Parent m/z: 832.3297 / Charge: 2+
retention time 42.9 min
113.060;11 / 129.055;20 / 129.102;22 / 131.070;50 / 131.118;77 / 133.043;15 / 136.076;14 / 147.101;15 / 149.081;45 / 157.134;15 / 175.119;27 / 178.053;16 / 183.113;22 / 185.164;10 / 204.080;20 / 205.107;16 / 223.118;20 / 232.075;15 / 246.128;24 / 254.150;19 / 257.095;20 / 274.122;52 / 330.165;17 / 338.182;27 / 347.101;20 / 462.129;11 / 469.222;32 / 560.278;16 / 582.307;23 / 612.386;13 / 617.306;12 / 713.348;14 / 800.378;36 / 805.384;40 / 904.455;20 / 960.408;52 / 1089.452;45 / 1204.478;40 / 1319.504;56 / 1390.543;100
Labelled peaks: {"y1": 175.119, "y2": 338.182, "y3": 469.222, "y4": 582.307, "y5": 713.348, "y6": 800.378, "y7": 960.408, "y8": 1089.452, "y9": 1204.478, "y10": 1319.504, "y11": 1390.543, "b2": 274.122, "a2": 246.128, "int C[+57.0215]A-CO": 204.080, "int C[+57.0215]A": 232.075, "int C[+57.0215]AD": 347.101, "int C[+57.0215]ADD": 462.129, "C(cam) immonium": 133.043, "Y immonium": 136.076}
Likeliest peptide: LC[+57.0215]ADDEC[+57.0215]SMLMYR
Confidence: 0.99
PTMs: carbamidomethylation on C2 and carbamidomethylation on C7
Molecular formula: C66H106N18O24S4
Theoretical neutral mass: 1662.6510 Da
Share of listed intensity explained: 56%
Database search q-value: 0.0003
Source protein: Transport and Golgi organization protein 1 homolog (MIA3, Q5JRA6)
Position in protein: 37-49
Organism: Homo sapiens
Observed mass: 1662.645 Da
Stretches of unproven order: L1-C2

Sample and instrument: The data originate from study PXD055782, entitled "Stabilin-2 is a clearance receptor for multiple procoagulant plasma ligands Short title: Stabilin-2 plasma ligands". The sample was taken from Homo sapiens. The sample: material: cultured cells incubated with human plasma; treatment: human plasma and biotin (TurboID proximity labeling); extract: streptavidin pull-down of biotinylated proteins. The proteins had been digested by trypsin. Data were collected with HCD fragmentation on Q Exactive.